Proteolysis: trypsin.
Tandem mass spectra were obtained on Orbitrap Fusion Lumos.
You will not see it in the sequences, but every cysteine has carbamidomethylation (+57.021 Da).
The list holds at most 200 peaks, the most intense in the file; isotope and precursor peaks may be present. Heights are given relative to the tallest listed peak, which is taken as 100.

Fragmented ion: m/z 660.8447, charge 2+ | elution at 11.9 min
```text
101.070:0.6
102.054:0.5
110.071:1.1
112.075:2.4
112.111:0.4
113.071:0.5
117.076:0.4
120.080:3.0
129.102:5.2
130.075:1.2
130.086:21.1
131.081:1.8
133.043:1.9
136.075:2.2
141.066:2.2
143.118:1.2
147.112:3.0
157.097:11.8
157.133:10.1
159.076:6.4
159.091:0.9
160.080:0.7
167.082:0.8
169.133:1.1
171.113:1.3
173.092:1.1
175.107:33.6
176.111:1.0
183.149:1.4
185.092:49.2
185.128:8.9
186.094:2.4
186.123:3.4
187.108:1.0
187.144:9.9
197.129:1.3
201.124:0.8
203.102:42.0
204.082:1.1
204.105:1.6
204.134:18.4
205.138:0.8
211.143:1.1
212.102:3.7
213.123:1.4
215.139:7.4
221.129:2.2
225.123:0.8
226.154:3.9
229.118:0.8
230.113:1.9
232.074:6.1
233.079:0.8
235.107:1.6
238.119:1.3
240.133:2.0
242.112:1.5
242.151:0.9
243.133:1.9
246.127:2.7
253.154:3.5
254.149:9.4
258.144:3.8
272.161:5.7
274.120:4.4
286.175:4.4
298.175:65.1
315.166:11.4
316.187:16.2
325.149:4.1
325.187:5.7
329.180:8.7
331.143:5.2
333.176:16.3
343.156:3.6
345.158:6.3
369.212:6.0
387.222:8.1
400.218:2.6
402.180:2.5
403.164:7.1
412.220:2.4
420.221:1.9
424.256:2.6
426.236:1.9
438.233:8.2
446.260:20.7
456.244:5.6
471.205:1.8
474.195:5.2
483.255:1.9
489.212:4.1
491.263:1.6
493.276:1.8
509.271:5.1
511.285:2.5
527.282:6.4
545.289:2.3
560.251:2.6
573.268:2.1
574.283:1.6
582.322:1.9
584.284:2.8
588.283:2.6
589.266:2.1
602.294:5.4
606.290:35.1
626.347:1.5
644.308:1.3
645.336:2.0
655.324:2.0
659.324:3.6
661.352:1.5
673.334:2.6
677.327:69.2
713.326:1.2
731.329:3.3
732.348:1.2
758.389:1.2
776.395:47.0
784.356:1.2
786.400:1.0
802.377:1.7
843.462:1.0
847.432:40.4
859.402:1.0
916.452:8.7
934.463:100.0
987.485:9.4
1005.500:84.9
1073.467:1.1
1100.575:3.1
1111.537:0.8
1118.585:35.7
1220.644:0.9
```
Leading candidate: TTLASAVACLEGK, probability 99%
Formula: C55H97N15O20S | Bonds covered: 11 of 12 | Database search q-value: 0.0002
Peak identities: 147.11 y1 +K | 204.13 y2 +G | 333.18 y3 +E | 446.26 y4 +L | 606.29 y5 +C | 677.33 y6 +A | 776.40 y7 +V | 847.43 y8 +A | 934.46 y9 +S | 1005.50 y10 +A | 1118.59 y11 +L | 203.10 b2 +TT | 316.19 b3 +L | 387.22 b4 +A | 545.29 b6 +SA | 129.10 y1-H2O | 130.09 y1-NH3 | 186.12 y2-H2O | 187.11 y2-NH3 | 315.17 y3-H2O | 588.28 y5-H2O | 589.27 y5-NH3 | 758.39 y7-H2O | 916.45 y9-H2O | 987.49 y10-H2O | 1100.58 y11-H2O | 185.09 b2-H2O | 298.18 b3-H2O | 369.21 b4-H2O | 456.24 b5-H2O | 527.28 b6-H2O | 626.35 b7-H2O | 175.11 a2 | 131.08 internal AS-CO | 141.07 internal AS-H2O | 143.12 internal AV-CO | 157.13 internal LA-CO | 159.08 internal AS | 171.11 internal AV | 185.13 internal LA | 187.14 internal TL-CO | 197.13 internal TL-H2O | 204.08 internal AC-CO | 212.10 internal ASA-H2O | 215.14 internal TL | 225.12 internal LE-H2O | 230.11 internal ASA | 232.07 internal AC | 240.13 internal SAV-H2O | 242.15 internal AVA | 243.13 internal LE | 246.13 internal CL-CO | 254.15 internal LAS-H2O | 258.14 internal SAV | 272.16 internal LAS | 274.12 internal CL | 286.18 internal TLA | 329.18 internal ASAV | 331.14 internal VAC | 345.16 internal ACL | 402.18 internal AVAC | 403.16 internal CLE | 102.05 Imm-E | 133.04 Imm-C(cam) | 160.08 internal AS iso1 | 176.11 a2 iso1 | 186.09 b2-H2O iso1 | 204.11 b2 iso1 | 205.14 y2 iso1 | 233.08 internal AC iso1